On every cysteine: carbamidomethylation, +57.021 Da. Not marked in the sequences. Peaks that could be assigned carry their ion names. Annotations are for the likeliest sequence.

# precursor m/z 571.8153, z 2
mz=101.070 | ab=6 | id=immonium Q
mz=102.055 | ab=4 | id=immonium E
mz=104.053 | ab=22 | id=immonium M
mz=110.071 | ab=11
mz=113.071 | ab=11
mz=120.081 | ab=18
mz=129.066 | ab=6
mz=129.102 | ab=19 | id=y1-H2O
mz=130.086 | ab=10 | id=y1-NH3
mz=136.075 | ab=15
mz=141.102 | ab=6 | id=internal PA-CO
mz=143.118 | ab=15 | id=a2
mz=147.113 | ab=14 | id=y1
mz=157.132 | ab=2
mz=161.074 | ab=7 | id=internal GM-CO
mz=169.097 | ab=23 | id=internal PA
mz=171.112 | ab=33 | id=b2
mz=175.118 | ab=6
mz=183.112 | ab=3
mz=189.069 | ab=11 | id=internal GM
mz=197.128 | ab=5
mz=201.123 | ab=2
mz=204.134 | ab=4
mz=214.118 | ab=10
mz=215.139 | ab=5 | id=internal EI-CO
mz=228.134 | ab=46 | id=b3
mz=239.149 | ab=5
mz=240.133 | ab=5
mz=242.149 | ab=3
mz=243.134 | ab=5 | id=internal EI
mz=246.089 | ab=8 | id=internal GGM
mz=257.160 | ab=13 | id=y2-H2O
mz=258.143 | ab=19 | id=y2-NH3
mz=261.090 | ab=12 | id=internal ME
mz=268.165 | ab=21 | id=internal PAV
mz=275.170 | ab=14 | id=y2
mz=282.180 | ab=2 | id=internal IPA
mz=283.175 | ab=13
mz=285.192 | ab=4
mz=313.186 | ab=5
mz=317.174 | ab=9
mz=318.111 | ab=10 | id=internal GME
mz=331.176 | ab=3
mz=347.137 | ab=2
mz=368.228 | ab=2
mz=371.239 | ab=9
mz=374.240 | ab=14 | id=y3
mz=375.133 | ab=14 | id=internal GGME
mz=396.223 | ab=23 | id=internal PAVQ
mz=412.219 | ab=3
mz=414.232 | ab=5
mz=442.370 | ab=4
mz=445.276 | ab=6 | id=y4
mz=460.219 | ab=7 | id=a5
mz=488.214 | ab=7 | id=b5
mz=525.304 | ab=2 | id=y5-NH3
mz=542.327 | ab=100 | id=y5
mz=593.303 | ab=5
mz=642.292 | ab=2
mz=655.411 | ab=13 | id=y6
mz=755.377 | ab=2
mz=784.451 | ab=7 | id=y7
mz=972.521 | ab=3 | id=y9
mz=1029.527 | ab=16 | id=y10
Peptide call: IGGMEIPAVQK (secure)
Modifications: none
Molecular formula: C50H87N13O15S
Theoretical neutral mass: 1141.6165 Da
Precursor mass error: -0.4 ppm
Share of listed intensity explained: 75%
Bond coverage: 10 of 10
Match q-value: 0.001
Observed mass: 1141.616 Da
Specificity: one end was not made by the enzyme

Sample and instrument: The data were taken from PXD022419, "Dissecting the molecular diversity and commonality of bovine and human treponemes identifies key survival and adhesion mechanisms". Conditions of this sample: material: cell pellet. For digestion, trypsin was used. The measurements were made on Q Exactive.